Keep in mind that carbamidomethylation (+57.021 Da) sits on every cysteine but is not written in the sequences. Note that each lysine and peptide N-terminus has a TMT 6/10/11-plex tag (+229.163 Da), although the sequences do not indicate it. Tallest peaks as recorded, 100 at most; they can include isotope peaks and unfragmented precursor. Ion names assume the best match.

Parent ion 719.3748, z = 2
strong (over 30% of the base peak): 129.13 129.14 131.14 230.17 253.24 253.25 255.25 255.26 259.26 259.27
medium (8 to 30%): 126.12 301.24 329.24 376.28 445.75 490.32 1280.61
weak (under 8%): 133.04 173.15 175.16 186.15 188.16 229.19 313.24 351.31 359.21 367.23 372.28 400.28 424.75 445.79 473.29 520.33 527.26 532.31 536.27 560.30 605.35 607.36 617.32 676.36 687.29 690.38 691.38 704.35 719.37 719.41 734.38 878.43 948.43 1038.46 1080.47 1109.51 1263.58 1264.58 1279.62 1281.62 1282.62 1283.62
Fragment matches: 126.12 is reporter ion, 129.13 is reporter ion, 129.14 is reporter ion, 131.14 is reporter ion, 133.04 is imm(C(cam)), 230.17 is whole tag, 301.24 is a1, 329.24 is b1, 372.28 is a2, 376.28 is y1, 400.28 is b2, 473.29 is y2-NH3, 490.32 is y2, 532.31 is a3, 560.30 is b3, 605.35 is y3, 617.32 is b4, 676.36 is a5, 704.35 is b5, 719.37 is parent^2, 734.38 is y4, 878.43 is y6, 948.43 is b7, 1109.51 is y8
Top hit: VACGSEDNK
P(correct): 0.99
PTMs: only the fixed ones | Organism: Mytilus galloprovincialis | Measured neutral mass: 1436.735 Da

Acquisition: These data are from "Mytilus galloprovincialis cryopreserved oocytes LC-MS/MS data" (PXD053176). Origin (species): Mytilus galloprovincialis. Experimental condition: material: oocytes; multiplexed conditions: seawater control, DMSO 1.5 M, ethylene glycol 1.5 M, each cryoprotectant with flash freezing or monitored slow freezing; fraction: 3. For digestion, trypsin was used. The data come from LTQ Orbitrap Elite.